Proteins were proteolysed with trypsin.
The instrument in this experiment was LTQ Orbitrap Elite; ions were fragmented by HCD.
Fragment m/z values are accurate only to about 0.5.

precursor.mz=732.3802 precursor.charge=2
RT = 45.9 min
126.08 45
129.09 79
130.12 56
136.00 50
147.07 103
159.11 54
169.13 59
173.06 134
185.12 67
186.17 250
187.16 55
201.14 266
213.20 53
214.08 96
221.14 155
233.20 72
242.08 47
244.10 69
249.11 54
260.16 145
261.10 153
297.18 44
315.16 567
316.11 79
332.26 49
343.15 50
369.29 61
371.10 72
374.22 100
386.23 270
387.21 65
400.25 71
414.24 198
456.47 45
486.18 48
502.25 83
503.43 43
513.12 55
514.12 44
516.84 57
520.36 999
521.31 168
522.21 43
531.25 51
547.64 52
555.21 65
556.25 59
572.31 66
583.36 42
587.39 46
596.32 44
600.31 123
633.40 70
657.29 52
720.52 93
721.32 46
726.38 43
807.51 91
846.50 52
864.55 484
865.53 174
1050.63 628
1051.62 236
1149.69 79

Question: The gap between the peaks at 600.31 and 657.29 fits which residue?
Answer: That is a gap of 56.98, so it matches glycine (G) (residue mass 57.02).

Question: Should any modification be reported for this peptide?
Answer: Modifications to report: none.

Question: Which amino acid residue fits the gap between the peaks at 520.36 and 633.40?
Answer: Gap of 113.04 observed, consistent with residue mass 113.08 for leucine or isoleucine (L/I).

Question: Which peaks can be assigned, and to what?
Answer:
147.07 → y1+
260.16 → y2+
520.36 → y4+
633.40 → y5+
720.52 → y6+
807.51 → y7+
864.55 → y8+
1050.63 → y9+
1149.69 → y10+
201.14 → b2+
315.16 → b3+
414.24 → b4+
600.31 → b5+
657.29 → b6+
129.09 → y1-H2O+
502.25 → y4-H2O+
846.50 → y8-H2O+
297.18 → b3-H2O+
583.36 → b5-NH3+
726.38 → b7-H2O+
173.06 → a2+
386.23 → a4+
572.31 → a5+
136.00 → Y immonium
159.11 → W immonium
521.31 → y4+ isotope
721.32 → y6+ isotope
865.53 → y8+ isotope
1051.62 → y9+ isotope

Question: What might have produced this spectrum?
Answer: AENVWGSSIPYLK (0.99)

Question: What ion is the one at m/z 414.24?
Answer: The peak at m/z 414.24 is the ion b4+, which here means the first 4 residues (AENV), charge 1+.